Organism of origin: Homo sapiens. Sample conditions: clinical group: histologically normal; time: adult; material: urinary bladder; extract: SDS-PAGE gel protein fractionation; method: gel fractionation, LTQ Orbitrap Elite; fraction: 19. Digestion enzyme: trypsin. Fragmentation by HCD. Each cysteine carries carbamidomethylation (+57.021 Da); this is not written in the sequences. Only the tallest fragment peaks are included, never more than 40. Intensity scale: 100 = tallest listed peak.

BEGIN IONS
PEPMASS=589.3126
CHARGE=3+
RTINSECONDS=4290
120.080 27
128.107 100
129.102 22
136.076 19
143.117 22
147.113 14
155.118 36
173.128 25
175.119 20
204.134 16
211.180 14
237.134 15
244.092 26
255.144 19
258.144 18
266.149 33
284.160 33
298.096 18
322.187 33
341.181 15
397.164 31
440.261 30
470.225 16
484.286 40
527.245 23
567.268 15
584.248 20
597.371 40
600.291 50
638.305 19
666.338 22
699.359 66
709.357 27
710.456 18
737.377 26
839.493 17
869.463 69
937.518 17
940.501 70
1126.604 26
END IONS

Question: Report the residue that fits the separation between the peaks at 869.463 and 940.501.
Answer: Peak-to-peak difference 71.038; matches alanine (A), residue mass 71.037.

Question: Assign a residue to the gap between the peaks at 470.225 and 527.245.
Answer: The gap is 57.020, which matches glycine (G), residue mass 57.021.

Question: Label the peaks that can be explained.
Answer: a1 128.107, y1-H2O 129.102, y1 147.113, y2 204.134, internal HV 237.134, internal GEG 244.092, internal GLS 258.144, b2-H2O 266.149, b2 284.160, internal CH 298.096, b3 341.181, internal VCH 397.164, y4 440.261, b4 470.225, b5 527.245, y5 600.291, y6 699.359, b7-H2O 709.357, y8 869.463, y9 940.501, y11 1126.604

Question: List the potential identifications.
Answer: {"(ac)-LQGEGLSVAGIVCHVGK": "99%"}

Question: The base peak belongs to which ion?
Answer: m/z 128.107, ion a1, the first residue (L), charge 1+, minus CO.

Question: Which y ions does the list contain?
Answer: y1, y2, y4, y5, y6, y8, y9 and y11.